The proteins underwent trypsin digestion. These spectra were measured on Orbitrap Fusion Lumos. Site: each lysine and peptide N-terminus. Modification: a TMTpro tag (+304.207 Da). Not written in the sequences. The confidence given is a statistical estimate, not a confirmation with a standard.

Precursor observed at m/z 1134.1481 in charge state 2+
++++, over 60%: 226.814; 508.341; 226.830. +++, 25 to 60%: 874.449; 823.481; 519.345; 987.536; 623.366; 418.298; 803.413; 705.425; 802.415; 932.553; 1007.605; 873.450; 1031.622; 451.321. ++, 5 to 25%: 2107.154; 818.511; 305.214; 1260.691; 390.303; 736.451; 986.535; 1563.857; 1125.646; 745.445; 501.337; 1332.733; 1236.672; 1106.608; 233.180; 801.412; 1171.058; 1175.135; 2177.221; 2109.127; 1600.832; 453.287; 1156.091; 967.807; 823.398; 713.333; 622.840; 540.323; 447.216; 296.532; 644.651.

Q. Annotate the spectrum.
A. 451.321 y1+ +K | 508.341 y2+ +G | 623.366 y3+ +D | 736.451 y4+ +I | 823.481 y5+ +S | 1007.605 y7+ +AL | 1236.672 y9+ +ND | 418.298 b1+ +L | 519.345 b2+ +T | 705.425 b3+ +W | 818.511 b4+ +L | 932.553 b5+ +N | 1031.622 b6+ +V | 1260.691 b8+ +ND | 501.337 b2-H2O+ | 390.303 a1+ | 1125.646 prec-NH3++ | 305.214 intact tag

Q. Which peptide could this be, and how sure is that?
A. LTWLNVNDALSIDGK
Confidence: secure, 99%

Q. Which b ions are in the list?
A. b1, b2, b3, b4, b5, b6 and b8.

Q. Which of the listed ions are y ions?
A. y1, y2, y3, y4, y5, y7 and y9.

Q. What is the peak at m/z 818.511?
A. Ion: b4+. m/z: 818.511. Corresponds to the first 4 residues (LTWL), charge 1+.